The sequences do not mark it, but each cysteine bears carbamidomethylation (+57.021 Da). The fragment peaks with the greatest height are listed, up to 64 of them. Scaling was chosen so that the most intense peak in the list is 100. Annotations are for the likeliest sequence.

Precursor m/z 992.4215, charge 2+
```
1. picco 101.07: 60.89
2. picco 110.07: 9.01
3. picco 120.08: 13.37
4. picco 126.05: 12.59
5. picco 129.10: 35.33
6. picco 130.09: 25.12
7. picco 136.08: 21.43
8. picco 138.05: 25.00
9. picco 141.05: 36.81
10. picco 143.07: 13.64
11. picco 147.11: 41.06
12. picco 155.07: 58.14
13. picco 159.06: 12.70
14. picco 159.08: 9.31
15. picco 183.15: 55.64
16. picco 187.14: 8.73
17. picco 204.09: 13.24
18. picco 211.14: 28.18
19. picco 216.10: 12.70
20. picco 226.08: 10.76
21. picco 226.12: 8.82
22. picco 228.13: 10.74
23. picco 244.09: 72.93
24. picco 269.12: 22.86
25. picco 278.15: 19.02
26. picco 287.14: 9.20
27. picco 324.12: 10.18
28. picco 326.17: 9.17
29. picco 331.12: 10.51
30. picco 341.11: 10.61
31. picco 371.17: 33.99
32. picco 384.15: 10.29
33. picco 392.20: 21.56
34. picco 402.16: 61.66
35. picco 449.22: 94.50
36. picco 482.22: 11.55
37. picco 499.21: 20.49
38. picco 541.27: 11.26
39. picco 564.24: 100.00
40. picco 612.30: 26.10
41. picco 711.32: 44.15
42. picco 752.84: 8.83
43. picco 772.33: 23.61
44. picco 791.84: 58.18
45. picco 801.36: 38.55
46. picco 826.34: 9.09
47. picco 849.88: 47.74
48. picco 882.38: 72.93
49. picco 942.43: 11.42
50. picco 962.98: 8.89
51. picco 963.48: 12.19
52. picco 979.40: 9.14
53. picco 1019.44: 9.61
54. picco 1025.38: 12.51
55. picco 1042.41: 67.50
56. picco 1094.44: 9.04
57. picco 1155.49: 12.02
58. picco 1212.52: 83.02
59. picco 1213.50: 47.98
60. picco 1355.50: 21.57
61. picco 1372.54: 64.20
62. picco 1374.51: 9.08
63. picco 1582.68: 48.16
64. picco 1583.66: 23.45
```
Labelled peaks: 147.11 [y1 +K], 278.15 [y2 +M], 392.20 [y3 +N], 449.22 [y4 +G], 564.24 [y5 +N(deam)], 711.32 [y6 +F], 882.38 [y8 +GN], 1042.41 [y9 +C], 1155.49 [y10 +L], 1212.52 [y11 +G], 1372.54 [y12 +C], 1582.68 [y14 +PL], 791.84 [y14^2], 159.08 [b2 +AS], 287.14 [b3 +Q], 402.16 [b4 +D], 499.21 [b5 +P], 612.30 [b6 +L], 772.33 [b7 +C], 942.43 [b9 +GL], 129.10 [y1-18], 130.09 [y1-17], 1025.38 [y9-17], 269.12 [b3-18], 384.15 [b4-18], 183.15 [internal PL-28], 211.14 [internal PL], 216.10 [internal SQ], 244.09 [internal QD], 326.17 [internal DPL], 371.17 [internal PLC], 101.07 [imm. Q], 120.08 [imm. F]
Best candidate: ASQDPLCGLCGNFN(deam)GNMK [0.99]
Chemical formula: C80H126N24O29S3
Monoisotopic mass: 1982.8285 Da
Explained intensity: 70%
Bond coverage: 15 of 17
Protein's organism: Homo sapiens

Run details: This one is from Homo sapiens. Sample details: material: ejaculated spermatozoa. Enzyme used for proteolysis: trypsin. The spectra were recorded with HCD fragmentation.